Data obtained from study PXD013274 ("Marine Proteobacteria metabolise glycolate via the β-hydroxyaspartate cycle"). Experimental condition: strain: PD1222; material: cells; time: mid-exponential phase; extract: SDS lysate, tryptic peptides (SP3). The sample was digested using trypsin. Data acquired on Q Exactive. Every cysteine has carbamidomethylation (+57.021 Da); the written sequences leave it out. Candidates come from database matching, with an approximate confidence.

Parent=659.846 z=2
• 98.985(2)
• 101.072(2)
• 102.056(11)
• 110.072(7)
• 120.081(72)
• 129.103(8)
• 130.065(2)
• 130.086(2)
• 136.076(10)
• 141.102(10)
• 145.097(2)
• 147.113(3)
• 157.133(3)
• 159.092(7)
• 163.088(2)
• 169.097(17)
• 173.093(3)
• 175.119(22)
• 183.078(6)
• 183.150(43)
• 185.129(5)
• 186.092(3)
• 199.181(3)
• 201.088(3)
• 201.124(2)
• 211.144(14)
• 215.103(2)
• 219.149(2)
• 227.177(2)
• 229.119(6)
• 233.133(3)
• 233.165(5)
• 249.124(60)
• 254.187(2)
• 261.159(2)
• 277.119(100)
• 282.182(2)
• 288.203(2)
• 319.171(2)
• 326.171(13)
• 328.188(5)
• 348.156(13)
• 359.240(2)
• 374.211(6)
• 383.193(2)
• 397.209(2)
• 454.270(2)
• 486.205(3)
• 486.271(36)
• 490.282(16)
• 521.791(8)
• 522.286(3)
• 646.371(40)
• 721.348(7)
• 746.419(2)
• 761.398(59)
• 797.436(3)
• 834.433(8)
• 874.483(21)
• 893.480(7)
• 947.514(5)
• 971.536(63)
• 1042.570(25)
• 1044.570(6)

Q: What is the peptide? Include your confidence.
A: FEAPIDGVMALR
P(correct): 0.99

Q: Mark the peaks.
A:
175.119 y1
288.203 y2
359.240 y3
490.282 y4
646.371 y6
761.398 y7
874.483 y8
971.536 y9
486.271 y9 2+
1042.570 y10
521.791 y10 2+
277.119 b2
348.156 b3
249.124 a2
141.102 int. AP-CO
157.133 int. AL-CO
169.097 int. AP
173.093 int. EA-CO
183.078 int. EA-H2O
183.150 int. PI-CO
185.129 int. AL
201.088 int. EA
201.124 int. ID-CO
211.144 int. PI
229.119 int. ID
282.182 int. API
326.171 int. PID
383.193 int. PIDG
397.209 int. APID
102.056 imm(E)
120.081 imm(F)